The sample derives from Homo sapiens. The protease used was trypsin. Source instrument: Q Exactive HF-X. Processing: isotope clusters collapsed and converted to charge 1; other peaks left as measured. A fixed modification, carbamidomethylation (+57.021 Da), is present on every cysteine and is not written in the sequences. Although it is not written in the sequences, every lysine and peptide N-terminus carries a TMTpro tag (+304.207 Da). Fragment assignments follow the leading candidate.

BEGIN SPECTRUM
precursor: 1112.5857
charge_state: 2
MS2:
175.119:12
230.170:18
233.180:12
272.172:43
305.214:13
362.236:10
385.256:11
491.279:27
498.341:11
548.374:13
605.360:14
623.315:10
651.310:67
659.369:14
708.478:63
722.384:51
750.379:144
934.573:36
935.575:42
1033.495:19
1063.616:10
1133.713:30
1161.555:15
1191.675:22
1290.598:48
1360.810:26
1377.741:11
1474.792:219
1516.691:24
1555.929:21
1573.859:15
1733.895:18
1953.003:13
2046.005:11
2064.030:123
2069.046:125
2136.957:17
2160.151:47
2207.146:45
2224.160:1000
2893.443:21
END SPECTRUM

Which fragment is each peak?
- y1+, 175.119
- y2+, 272.172
- whole tag, 305.214
- b1+, 362.236
- y3+, 385.256
- b2+, 491.279
- y4+, 498.341
- a3+, 623.315
- b3+, 651.310
- y6+, 708.478
- a4+, 722.384
- b4+, 750.379
- y8+, 934.573
- y8+ M+1, 935.575
- b7+, 1033.495
- y9+, 1063.616
- b8+, 1161.555
- y10+, 1191.675
- b9+, 1290.598
- y12+, 1377.741
- y13+, 1474.792
- b11+, 1516.691
- y14+, 1573.859
- y15+, 1733.895
- b15+, 1953.003
- p+, 2224.160

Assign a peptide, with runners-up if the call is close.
{"GECVPGEQEPEPILIPR": "near certain, 99%"}

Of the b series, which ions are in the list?
b1, b2, b3, b4, b7, b8, b9, b11 and b15.

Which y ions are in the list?
y1, y2, y3, y4, y6, y8, y9, y10, y12, y13, y14 and y15.